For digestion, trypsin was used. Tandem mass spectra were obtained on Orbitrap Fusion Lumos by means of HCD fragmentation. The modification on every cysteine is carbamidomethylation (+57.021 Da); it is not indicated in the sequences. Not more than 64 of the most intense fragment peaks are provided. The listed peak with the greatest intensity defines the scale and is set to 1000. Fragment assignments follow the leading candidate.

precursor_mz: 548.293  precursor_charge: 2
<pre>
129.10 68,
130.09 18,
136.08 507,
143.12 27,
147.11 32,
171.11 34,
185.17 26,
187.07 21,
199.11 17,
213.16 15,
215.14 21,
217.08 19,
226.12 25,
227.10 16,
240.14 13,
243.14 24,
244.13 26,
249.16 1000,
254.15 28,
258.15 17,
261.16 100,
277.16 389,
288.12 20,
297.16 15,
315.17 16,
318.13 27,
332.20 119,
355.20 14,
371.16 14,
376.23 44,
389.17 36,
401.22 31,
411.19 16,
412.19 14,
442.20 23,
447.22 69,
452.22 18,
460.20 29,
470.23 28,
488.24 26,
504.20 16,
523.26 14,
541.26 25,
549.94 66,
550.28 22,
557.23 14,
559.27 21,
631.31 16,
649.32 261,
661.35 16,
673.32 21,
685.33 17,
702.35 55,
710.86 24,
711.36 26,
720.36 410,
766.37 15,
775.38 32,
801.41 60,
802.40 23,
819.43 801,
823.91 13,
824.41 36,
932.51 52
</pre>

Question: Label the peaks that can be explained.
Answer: y1 147.11; y2 261.16; y3 332.20; y4 447.22; y6 649.32; y7 720.36; y8 819.43; y9 932.51; b2 277.16; b3 376.23; y1-H2O 129.10; y1-NH3 130.09; y2-NH3 244.13; y3-NH3 315.17; y6-H2O 631.31; y7-H2O 702.35; y8-H2O 801.41; y8-NH3 802.40; y8-H2O 2+ 401.22; a2 249.16; int. VA-CO 143.12; int. VA 171.11; int. IV-CO 185.17; int. DA 187.07; int. IV 213.16; int. TD 217.08; int. TDA 288.12; int. ATTD 389.17; imm(Y) 136.08

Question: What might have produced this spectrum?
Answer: YIVATTDANK
Probability correct: 99%
Not ruled out: none close